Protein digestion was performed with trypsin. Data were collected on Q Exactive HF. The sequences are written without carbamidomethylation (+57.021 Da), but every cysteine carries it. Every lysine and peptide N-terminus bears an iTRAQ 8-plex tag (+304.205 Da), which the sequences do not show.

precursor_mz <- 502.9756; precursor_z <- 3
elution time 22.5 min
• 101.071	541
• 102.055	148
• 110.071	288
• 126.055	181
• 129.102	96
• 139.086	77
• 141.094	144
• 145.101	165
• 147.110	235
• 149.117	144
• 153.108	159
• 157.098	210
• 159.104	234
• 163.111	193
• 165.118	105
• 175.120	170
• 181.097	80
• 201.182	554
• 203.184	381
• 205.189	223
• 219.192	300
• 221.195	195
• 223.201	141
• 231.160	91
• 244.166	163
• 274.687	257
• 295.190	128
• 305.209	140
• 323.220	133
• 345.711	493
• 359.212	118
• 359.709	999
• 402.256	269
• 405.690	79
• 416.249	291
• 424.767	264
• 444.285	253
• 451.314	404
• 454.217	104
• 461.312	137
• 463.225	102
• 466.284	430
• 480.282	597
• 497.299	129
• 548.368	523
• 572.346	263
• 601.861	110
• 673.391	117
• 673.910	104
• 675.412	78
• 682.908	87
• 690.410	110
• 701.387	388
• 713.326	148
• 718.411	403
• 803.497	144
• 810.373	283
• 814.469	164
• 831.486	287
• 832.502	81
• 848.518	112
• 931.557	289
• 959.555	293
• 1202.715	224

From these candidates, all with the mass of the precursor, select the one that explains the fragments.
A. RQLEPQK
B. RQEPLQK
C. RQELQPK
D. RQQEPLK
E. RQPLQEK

Which one? C, RQELQPK.

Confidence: 0.99
Ion assignments:
* 101.071 = immonium Q
* 102.055 = immonium E
* 231.160 = b1^2
* 274.687 = y2^2
* 295.190 = b2^2
* 305.209 = intact tag
* 359.709 = b3^2
* 416.249 = b4^2
* 451.314 = y1
* 461.312 = b1
* 480.282 = b5^2
* 497.299 = prec-17^3
* 548.368 = y2
* 572.346 = b2-17
* 690.410 = a3
* 701.387 = b3-17
* 718.411 = b3
* 803.497 = a4
* 814.469 = b4-17
* 831.486 = b4
* 931.557 = a5
* 959.555 = b5